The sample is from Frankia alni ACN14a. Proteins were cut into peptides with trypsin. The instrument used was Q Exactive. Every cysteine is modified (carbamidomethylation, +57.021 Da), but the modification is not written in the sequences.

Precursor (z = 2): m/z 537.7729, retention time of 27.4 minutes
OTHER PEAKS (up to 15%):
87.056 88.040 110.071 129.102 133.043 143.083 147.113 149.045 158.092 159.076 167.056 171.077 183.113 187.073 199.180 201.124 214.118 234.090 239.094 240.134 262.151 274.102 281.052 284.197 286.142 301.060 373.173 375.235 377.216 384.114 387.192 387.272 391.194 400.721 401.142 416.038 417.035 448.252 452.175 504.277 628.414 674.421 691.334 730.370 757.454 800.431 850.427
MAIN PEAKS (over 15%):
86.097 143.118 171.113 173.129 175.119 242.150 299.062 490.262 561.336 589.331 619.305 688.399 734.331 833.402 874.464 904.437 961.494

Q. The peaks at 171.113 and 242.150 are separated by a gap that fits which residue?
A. The gap amounts to 71.037; the matching residue is alanine (A) at residue mass 71.037.

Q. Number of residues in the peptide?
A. It contains 10 residues.

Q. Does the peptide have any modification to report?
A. The answer is no.

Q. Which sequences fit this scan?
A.
#1 AVAVDDESLR | 99%

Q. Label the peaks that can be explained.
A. 86.097 Imm-L/I | 88.040 Imm-D | 143.118 a2 | 158.092 y1-NH3 | 171.113 b2 | 175.119 y1 | 242.150 b3 | 286.142 internal-AVD | 375.235 y3 | 504.277 y4 | 619.305 y5 | 734.331 y6 | 833.402 y7 | 904.437 y8
Probably co-isolated: LSGEVVVSER (2+, m/z 537.79): 201.124 b2 | 391.194 y3 | 490.262 y4 | 589.331 y5 | 688.399 y6 | 874.464 y8 | 961.494 y9